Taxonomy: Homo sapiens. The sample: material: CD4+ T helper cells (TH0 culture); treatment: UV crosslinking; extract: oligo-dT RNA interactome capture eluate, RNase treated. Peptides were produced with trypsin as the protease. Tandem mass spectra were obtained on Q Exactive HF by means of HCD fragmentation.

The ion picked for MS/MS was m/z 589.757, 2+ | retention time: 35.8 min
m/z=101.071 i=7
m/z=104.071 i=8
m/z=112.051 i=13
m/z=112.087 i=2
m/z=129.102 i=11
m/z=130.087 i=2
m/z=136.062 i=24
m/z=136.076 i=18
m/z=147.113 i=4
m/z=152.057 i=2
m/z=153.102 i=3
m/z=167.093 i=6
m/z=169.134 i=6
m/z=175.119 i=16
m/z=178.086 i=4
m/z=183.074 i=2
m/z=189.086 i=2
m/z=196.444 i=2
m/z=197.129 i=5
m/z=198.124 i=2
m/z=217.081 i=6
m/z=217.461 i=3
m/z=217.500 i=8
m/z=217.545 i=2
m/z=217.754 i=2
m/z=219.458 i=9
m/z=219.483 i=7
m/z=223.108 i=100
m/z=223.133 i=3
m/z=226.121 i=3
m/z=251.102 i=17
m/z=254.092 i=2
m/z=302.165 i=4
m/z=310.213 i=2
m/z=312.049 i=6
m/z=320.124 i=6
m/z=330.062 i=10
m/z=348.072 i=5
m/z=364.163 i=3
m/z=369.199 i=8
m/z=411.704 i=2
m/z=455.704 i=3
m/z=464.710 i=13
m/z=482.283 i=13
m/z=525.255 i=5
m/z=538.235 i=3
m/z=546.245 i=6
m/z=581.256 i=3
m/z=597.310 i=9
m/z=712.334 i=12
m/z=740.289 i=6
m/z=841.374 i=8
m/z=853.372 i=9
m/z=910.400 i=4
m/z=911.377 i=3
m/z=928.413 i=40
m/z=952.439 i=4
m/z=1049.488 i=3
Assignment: SYSEDDIH(+57.02)R (prob. 90%)
Modified residues: carbamidomethylation on H8 | Formula: C48H71N15O20 | Cleavages seen: 8 of 8
Annotation: Imm-R-NH3 = 112.087; Imm-Y = 136.076; y1 = 175.119; internal SE-CO = 189.086; internal SE = 217.081; a2 = 223.108; b2 = 251.102; b3-H2O = 320.124; y2 = 369.199; y7-H2O²⁺ = 455.704; y7²⁺ = 464.710; y3 = 482.283; y8²⁺ = 546.245; y4 = 597.310; y5 = 712.334; y6 = 841.374; y7-H2O = 910.400; y7 = 928.413